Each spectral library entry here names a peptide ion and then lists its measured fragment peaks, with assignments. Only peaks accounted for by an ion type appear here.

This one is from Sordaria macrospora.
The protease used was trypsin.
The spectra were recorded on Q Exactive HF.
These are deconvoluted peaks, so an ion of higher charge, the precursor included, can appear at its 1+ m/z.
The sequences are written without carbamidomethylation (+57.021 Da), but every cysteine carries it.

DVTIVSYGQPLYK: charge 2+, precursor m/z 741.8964
129.103	19	y_1-H2O
130.087	18	y_1-NH3
136.076	66	imm(Y)
147.113	28	y_1
187.108	74	a_2
215.104	44	b_2
298.140	100	b_3-H2O
310.176	24	y_2
316.151	51	b_3
374.209	7	PLY internal
411.224	35	b_4-H2O
429.235	8	b_4
520.314	82	y_4
705.391	17	y_6
955.489	30	y_8
1054.553	21	y_9
Match probability: 0.99